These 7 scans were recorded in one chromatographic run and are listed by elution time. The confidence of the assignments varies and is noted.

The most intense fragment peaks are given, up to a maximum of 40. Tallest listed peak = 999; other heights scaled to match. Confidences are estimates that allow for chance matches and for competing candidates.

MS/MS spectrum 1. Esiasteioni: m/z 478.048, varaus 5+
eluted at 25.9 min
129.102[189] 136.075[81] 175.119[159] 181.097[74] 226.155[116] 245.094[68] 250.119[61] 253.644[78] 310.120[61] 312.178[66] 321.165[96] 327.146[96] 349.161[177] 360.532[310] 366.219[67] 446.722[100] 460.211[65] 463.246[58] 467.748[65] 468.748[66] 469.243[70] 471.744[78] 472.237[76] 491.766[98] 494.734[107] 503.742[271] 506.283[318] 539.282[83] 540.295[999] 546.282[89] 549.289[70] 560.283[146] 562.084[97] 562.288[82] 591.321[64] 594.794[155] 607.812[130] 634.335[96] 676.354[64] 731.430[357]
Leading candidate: M(ox)PGGPKPGGGPGLSTPGGHPKPPHR [fairly high]
Elemental formula: C104H164N34O29S; Source protein: Splicing factor, proline- and glutamine-rich (SFPQ, P23246); Location: 212-236; Observed mass: 2385.204 Da; Order not shown by the fragments: M1-P2, G3-G12, S14-T15, G17-H19, P20-K21
Fragment ions: 175.119 = y_1, 312.178 = y_2, 506.283 = y_4, 253.644 = y_4++, 731.430 = y_6, 366.219 = y_6++, 491.766 = y_9++, 540.295 = y_10++, 360.532 = y_10+++, 634.335 = y_12++, 245.094 = b_2, 503.742 = b_12++, 560.283 = b_13++, 181.097 = b_2-CH4SO, 494.734 = b_12-H2O++, 594.794 = b_14-H2O++, 226.155 = internal-PK, 349.161 = internal-PGGH

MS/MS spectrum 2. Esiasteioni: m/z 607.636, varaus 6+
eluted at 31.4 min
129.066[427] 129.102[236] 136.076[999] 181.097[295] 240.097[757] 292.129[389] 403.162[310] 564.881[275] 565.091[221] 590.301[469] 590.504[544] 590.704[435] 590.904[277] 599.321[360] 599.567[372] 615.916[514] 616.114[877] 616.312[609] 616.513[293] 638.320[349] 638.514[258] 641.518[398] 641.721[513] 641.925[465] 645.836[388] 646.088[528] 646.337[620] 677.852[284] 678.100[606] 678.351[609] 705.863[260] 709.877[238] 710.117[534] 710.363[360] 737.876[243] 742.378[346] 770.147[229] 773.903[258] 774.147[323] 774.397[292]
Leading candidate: unknown
Observed mass: 3639.772 Da

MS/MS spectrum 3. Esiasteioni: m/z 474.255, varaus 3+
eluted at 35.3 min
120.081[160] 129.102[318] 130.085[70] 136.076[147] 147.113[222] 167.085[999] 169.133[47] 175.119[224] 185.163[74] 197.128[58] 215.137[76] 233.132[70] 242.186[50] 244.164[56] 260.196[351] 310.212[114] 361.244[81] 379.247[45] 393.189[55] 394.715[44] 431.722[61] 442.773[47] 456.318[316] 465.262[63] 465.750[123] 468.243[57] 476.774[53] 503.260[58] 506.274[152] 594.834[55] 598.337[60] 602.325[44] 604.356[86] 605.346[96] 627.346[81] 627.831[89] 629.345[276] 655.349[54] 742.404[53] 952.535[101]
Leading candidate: M(ox)LAHPLHVISMR [high]
Elemental formula: C62H105N19O15S2; Source protein: Mitochondrial carrier homolog 1 (MTCH1, Q9NZJ7); Location: 210-221; Observed mass: 1419.743 Da; Order not shown by the fragments: M1-H4, P5-L6, S10-M11
Fragment ions: 175.119 = y_1, 393.189 = y_3, 506.274 = y_4, 605.346 = y_5, 742.404 = y_6, 952.535 = y_8, 476.774 = y_8++, 197.128 = b_2-CH4SO, 233.132 = a_2

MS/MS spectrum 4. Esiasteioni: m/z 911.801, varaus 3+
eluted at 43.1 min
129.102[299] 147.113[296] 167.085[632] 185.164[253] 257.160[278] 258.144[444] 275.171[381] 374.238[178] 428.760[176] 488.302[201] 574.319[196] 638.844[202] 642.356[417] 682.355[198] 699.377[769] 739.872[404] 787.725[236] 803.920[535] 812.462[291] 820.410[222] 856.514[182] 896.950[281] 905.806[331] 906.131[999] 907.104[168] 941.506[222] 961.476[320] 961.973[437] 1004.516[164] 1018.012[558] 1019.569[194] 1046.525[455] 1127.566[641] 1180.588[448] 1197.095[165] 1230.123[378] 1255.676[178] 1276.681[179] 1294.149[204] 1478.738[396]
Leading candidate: IVQAEGEAEAAKM(ox)LGEALSKNPGYIK [low]
Observed mass: 2732.381 Da
Fragment ions: 147.113 = y_1, 1276.681 = y_12, 638.844 = y_12++, 1197.095 = y_23++, 1127.566 = b_22++, 1294.149 = b_25++, 129.102 = y_1-H2O, 185.164 = a_2, 905.806 = p-H2O+++, 906.131 = p-NH3+++

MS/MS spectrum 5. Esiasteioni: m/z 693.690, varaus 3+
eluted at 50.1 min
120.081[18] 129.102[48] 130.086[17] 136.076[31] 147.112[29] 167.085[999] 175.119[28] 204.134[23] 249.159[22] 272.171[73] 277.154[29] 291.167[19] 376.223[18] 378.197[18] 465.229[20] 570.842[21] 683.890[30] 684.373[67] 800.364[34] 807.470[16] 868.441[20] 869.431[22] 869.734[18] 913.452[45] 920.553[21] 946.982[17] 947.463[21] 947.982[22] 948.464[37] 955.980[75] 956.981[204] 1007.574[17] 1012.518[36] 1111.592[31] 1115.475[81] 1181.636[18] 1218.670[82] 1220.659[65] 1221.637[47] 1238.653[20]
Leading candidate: unknown
Observed mass: 2078.048 Da
Part of the spectrum fits: YLVVLYYNANR, 2+, precursor 694.37. Ions: 175.119 = y_1, 277.154 = b_2, 376.223 = b_3, 800.364 = y_6, 913.452 = y_7, 1012.518 = y_8, 1111.592 = y_9

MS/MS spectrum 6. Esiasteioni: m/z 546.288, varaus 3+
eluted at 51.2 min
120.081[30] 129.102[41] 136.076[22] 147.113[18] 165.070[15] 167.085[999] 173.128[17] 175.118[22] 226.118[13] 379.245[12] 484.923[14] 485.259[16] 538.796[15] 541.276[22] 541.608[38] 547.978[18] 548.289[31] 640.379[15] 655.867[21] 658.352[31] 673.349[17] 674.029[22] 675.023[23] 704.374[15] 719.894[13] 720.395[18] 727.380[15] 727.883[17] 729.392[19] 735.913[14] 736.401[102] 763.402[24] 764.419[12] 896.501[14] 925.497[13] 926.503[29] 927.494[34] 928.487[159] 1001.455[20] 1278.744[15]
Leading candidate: no reliable match
Observed mass: 1635.842 Da

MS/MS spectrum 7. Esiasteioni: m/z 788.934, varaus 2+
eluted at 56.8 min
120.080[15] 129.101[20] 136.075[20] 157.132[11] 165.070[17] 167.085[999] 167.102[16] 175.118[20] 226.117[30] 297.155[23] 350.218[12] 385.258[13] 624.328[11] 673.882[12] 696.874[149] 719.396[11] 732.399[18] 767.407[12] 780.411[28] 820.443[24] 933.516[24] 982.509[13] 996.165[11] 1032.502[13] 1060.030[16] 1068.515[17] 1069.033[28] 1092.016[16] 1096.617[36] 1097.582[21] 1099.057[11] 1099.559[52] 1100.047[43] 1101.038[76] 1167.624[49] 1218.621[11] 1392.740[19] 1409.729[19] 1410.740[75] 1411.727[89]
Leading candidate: LAPQAYLTHFFLR [high]
Elemental formula: C77H113N19O17; Source protein: TLC domain-containing protein 1 (TLCD1, Q96CP7); Location: 184-196; Observed mass: 1575.853 Da; Order not shown by the fragments: P3-Q4, A5-Y6, H9-L12
Fragment ions: 175.118 = y_1, 719.396 = y_5, 820.443 = y_6, 933.516 = y_7, 1167.624 = y_9, 1392.740 = y_11, 696.874 = y_11++, 732.399 = y_12++, 157.132 = a_2, 780.411 = p-NH3++, 120.080 = imm F, 136.075 = imm Y

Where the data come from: Taxonomy: Homo sapiens. Cleavage enzyme: trypsin. The instrument was Orbitrap Fusion Lumos, and the fragmentation method was HCD.